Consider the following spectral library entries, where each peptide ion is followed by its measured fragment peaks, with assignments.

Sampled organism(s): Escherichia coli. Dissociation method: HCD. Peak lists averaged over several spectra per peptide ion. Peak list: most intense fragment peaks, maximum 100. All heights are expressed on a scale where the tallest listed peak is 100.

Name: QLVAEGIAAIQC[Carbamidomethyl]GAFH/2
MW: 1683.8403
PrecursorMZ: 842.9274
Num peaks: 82
120.081 34 immonium F
129.066 13 internal GA
129.102 26
130.087 13
136.076 13
141.066 5
147.113 21
156.077 39 y1
196.145 19
197.128 40
200.103 9
201.089 19 internal AE
201.124 100
214.155 72 a2
224.140 27 b2-18
225.123 15 b2-17
228.135 7
229.118 54
240.098 13 internal AEG-18
243.132 16
244.166 12
246.145 12
257.162 7
258.109 36 internal AEG
258.145 13
270.146 6
275.172 10
296.197 11
302.499 6
303.146 19 y2
320.125 6
323.208 13 b3-18
324.191 41 b3-17
325.191 13 b3-17 M+1
329.145 8
339.166 6
341.219 37 b3
346.209 21
353.181 11
354.167 8
357.177 82 internal VAEG
369.139 7
374.184 6 y3
395.230 14 b4-17
400.126 5
412.262 6 b4
425.239 7
431.205 16 y4
457.239 10
475.252 26
482.223 10
486.218 6
500.234 7
523.288 10 b5-18
524.276 9 b5-17
581.294 15 b6-17
586.286 8
591.234 26 y5
596.290 5
604.294 35
611.266 10
613.324 7
701.285 12
702.266 25 y6-17
717.380 31
719.293 12 y6
720.379 9
830.464 32
832.378 20 y7
834.409 7 p-17^2
856.413 7
903.415 24 y8
959.494 21
974.448 38 y9
1070.529 22
1087.555 30
1144.554 30 y11
1198.591 9
1216.602 31
1329.696 23
1344.638 13 y13
1443.689 15 y14
Match probability: 99%

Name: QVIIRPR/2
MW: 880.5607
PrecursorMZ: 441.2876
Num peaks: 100
69.070 3
70.065 45 immonium P
72.081 30 immonium V
74.060 4
83.061 6
84.045 24 immonium Q-17
84.081 15
86.097 100 immonium L/I
87.055 1
96.393 3
101.071 17 a1
102.055 4
104.053 2
110.071 13
112.087 12 immonium R-17
113.071 1
115.087 7
116.071 2
120.081 8
129.066 4
129.102 21
130.086 7
136.076 5
138.091 5
140.081 3
143.081 1
143.118 2
147.113 9
155.118 8
156.077 2
157.108 5 y1-18
157.133 5
158.092 4 y1-17
169.133 2
171.113 4
173.128 9
175.119 22 y1
182.129 31
183.113 43
183.147 2
185.129 2
185.165 6 internal VI-28
199.107 3
199.180 5 internal II-28
200.139 39 a2
201.123 2
210.123 14 b2-18
211.107 4 b2-17
212.139 5
213.160 6 internal VI
215.139 2
218.150 2
222.124 2
227.102 2
227.175 2 internal II
228.134 12 b2
237.135 2
240.134 3
251.046 3
253.165 6
254.161 4 y2-18
255.145 11 y2-17
260.197 3
262.139 2
262.668 1 y4-17^2
270.192 2 internal IR
271.181 3 y4^2
272.171 20 y2
296.196 2
297.166 2
319.210 2 y5-17^2
323.207 4 b3-18
324.190 2 b3-17
327.724 7 y5^2
341.217 2 b3
351.214 2
354.231 3 b6^2
368.238 2
377.258 5 y6^2
383.276 3 internal IIR
385.255 3
386.251 2
394.218 3
402.266 2
411.244 11 y3-17
423.769 10
428.273 2 y3
432.282 23 p-18^2
432.775 46 p-17^2
481.323 2
498.339 5
499.337 3
524.330 16 y4-17
541.356 6 y4
594.410 3
597.405 1
612.418 3
623.368 2
637.415 11 y5-17
654.440 8 y5
Match probability: 99%

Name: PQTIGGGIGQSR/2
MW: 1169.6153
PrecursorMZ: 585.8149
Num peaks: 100
110.070 12
115.085 22
120.079 39
120.089 12
127.085 36
127.094 12
129.100 23
129.111 8 immonium R
130.085 8
136.075 16
141.101 11
143.081 8
143.117 7
147.111 13
147.153 16
147.164 15
152.069 8
155.080 40
158.090 13 y1-17
159.075 8
165.101 8
169.095 20
171.148 9
173.127 10
175.117 38 y1
178.317 54
181.096 10
185.090 9
185.162 31
197.126 17
197.593 7
198.122 16 a2
204.134 7
213.158 19
215.139 10
226.116 65 b2
229.118 9
244.163 14
254.146 10
267.148 18
268.161 14
272.165 8
273.118 9 internal GQS
289.031 8
292.128 12
294.181 13
298.138 14
299.135 23
301.186 12
309.154 11 b3-18
311.169 9
327.163 35 b3
359.237 8
360.222 16
384.184 11
422.211 28
438.206 11
472.323 10
475.250 16
514.262 11
528.285 13 y11-18^2
546.283 17
560.310 14 y5
576.801 12 p-18^2
577.300 16 p-17^2
580.633 9
595.285 17
617.324 11 y6
647.340 14
653.363 30
655.380 39
658.851 17
666.312 30
667.324 24
669.352 24
674.354 23 y7
675.327 23
687.370 10
700.381 11
701.357 10
702.327 11
731.372 94 y8
733.364 21
746.364 21
758.382 12
772.394 16
788.423 14
794.364 16
843.414 46
844.441 57
857.482 11
871.451 20
876.446 19
927.487 13 y10-18
945.498 100 y10
947.490 13
957.436 38
1057.545 11
1058.525 13
1073.563 12 y11
Match probability: 99%

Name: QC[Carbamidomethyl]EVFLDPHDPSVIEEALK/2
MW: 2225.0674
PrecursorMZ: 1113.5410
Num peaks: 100
120.081 6 immonium F
123.739 3
129.066 6
129.102 11 y1-18
130.087 7 y1-17
146.092 7
147.113 11 y1
148.294 4
175.119 4
181.061 3
183.113 4
201.124 4
207.124 4 internal PH-28
213.088 5 internal DP
230.115 10
235.119 15 internal PH
243.092 3
244.075 5
247.145 4 internal VF
253.095 5 internal HD
260.197 11 y2
271.086 7 b2-18
272.070 29 b2-17
289.096 17 b2
290.081 5 internal C[Carbamidomethyl]E
302.502 5
302.540 5
310.104 11
322.188 8
327.128 5
330.131 4 internal EEA
331.235 12 y3
332.135 4
351.139 5
355.234 7
389.150 12 internal C[Carbamidomethyl]EV
400.128 14 b3-18
401.113 56 b3-17
418.139 29 b3
418.268 6
454.179 3
460.279 12 y4
465.172 3 internal DPHD
471.204 5
472.186 16
482.173 4
489.212 4 a4
499.198 22 b4-18
500.182 49 b4-17
517.209 20 b4
547.312 8
583.346 6
589.323 12 y5
605.308 4
619.327 6 y11^2
633.304 6 internal PHDPSV
636.283 4 a5
646.268 9 b5-18
646.375 5
647.253 18 b5-17
664.278 8 b5
667.852 23 y12^2
696.435 9
702.407 11 y6
726.369 8
746.389 8
760.346 5
777.362 4 b6
809.520 6
839.450 4
841.387 4
874.376 39 b7-18
875.396 18 b15-17^2
892.393 11 b7
974.931 5
985.557 78 y9
1004.471 13
1075.505 14
1100.584 19 y10
1104.542 10 p-18^2
1105.035 27 p-17^2
1106.017 9
1118.585 6
1188.587 14
1190.551 4
1217.630 15
1218.634 16
1223.519 6 b10-18
1224.509 11 b10-17
1227.680 7
1237.645 9 y11
1238.633 6 y11 M+1
1241.529 4 b10
1316.670 7
1334.696 100 y12
1449.728 13 y13
1450.712 9 y13 M+1
1507.658 4 b13-17
1562.807 8 y14
1709.878 7 y15
Match probability: 99%

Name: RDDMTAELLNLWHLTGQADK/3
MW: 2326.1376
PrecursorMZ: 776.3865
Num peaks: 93
171.113 8
173.129 33
175.119 14
201.124 25
212.103 17
215.139 5
230.113 6
233.165 11
246.181 6
261.160 16
262.140 8 y2
272.172 100
286.140 9
301.115 8
311.172 5
317.219 8
332.197 18
341.146 15
387.160 6 b3
388.255 8
435.228 11 y8^2
454.229 9
456.173 8
466.712 7 b8^2
479.188 18
508.289 5
518.262 8 y5
523.253 6 b9^2
528.265 7 y9^2
569.253 5
588.373 7
619.312 18 y6
626.367 7
634.865 59
636.817 6 b11^2
637.325 11
676.342 9
683.867 6
690.282 7 b6
692.384 8
702.418 27
732.389 25 y7
739.364 6
750.352 15
768.920 6
770.715 8 p-17^3
771.049 15 p-17^3 M+1
793.425 9
794.423 14
798.380 7 b13^2
798.887 9 b13^2 M+1
815.501 38
819.329 36 b7
852.439 5
855.434 6
866.443 9
869.448 31 y8
905.447 8 b15^2
908.449 8
909.448 15
928.585 28
932.412 29 b8
965.519 6
979.491 12
980.487 20
992.481 14
998.495 6
1001.038 10
1001.539 16
1045.499 12 b9
1055.529 19 y9
1057.604 25
1058.081 20
1091.027 6 b19^2
1091.528 10 b19^2 M+1
1092.551 8
1093.571 14
1105.567 8
1107.560 8
1114.629 9
1122.589 25
1159.543 19 b10
1168.622 5 y10
1171.672 11
1221.628 6
1222.620 14
1244.631 6 a11
1268.725 20
1272.628 13 b11
1282.654 8 y11
1383.752 7
1458.708 10 b12
1459.710 11 b12 M+1
Match probability: 99%